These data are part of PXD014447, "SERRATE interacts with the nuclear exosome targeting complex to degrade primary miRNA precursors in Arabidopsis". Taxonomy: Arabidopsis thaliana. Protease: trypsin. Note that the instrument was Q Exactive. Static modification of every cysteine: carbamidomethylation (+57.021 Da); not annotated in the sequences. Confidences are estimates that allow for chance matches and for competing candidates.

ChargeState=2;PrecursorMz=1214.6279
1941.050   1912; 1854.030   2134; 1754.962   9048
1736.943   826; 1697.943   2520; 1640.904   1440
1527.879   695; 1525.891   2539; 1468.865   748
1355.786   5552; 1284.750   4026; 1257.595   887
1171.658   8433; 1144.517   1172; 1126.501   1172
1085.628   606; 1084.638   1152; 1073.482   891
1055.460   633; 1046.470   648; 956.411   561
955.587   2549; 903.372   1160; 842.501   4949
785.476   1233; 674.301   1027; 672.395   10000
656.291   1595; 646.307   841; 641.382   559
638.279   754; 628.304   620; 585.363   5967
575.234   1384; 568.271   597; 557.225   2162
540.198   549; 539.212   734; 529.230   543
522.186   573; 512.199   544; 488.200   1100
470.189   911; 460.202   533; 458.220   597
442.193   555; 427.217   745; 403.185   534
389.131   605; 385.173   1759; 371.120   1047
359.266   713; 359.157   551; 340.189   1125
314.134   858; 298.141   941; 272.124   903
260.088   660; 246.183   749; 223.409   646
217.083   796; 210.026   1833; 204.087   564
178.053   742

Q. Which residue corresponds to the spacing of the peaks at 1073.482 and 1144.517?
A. Subtraction gives 71.035, which matches the residue mass of alanine (A) (71.037).

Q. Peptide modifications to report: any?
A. Nope.

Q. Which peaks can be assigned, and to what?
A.
internal SE: 217.083
y2: 246.183
internal GDS: 260.088
b3: 272.124
internal SPE: 314.134
internal PEI: 340.189
b4: 359.157
y3: 359.266
internal GDSE: 389.131
internal SESV: 403.185
internal ISPE: 427.217
b5-H2O: 470.189
b5: 488.200
b6-H2O: 557.225
b6: 575.234
y5: 585.363
a7: 646.307
b7-H2O: 656.291
y6: 672.395
b7: 674.301
y7: 785.476
y8: 842.501
b10: 903.372
y9: 955.587
b12-H2O: 1055.460
b12: 1073.482
y10: 1084.638
b13-H2O: 1126.501
b13: 1144.517
y11: 1171.658
b14: 1257.595
y12: 1284.750
y13: 1355.786
y14: 1468.865
y15: 1525.891
y16: 1640.904
y17: 1697.943
y18-H2O: 1736.943
y18: 1754.962
y19: 1854.030
y20: 1941.050

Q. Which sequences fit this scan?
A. VGDSESVGGDGLAISELGISPEIVK
Chance of being right: 0.99
Could also be: none found